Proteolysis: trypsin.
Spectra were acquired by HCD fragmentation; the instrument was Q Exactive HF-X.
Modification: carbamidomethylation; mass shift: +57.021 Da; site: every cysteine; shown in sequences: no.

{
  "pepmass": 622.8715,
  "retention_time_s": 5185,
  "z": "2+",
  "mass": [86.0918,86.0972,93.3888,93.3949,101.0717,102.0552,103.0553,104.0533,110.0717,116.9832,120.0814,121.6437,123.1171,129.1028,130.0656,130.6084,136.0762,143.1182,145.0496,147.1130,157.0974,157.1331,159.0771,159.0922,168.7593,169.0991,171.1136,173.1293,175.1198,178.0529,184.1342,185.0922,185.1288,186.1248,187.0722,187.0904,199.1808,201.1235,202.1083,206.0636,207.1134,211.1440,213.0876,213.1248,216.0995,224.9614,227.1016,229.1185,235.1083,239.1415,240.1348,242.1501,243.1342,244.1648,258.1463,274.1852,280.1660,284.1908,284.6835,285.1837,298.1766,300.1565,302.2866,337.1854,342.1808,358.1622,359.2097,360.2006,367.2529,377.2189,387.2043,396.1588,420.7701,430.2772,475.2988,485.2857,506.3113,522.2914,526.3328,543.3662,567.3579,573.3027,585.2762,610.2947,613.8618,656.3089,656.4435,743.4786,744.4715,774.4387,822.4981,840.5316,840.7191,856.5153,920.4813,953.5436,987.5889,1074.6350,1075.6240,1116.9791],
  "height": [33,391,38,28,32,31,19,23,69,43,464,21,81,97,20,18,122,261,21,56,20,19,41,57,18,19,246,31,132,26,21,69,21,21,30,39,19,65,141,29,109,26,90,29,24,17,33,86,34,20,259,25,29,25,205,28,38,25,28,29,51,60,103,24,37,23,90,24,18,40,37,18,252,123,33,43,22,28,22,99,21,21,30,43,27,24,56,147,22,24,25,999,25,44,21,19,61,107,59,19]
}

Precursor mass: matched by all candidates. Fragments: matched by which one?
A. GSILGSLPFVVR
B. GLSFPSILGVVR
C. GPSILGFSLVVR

The answer is GLSFPSILGVVR, option B.

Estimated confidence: 0.99
Peaks accounted for:
86.0972 Imm-L/I
120.0814 Imm-F
129.1028 internal GV-CO
143.1182 a2
157.0974 internal GV
171.1136 b2
173.1293 internal LS-CO
175.1198 y1
185.0922 internal PS
201.1235 internal LS
207.1134 internal SF-CO
235.1083 internal SF
240.1348 b3-H2O
258.1463 b3
274.1852 y2
280.1660 internal PSI-H2O
298.1766 internal PSI
387.2043 b4-H2O
420.7701 y8^2
430.2772 y4
526.3328 y5-NH3
543.3662 y5
613.8618 prec-H2O^2
656.4435 y6
743.4786 y7
840.5316 y8
953.5436 b10-H2O
987.5889 y9
1074.6350 y10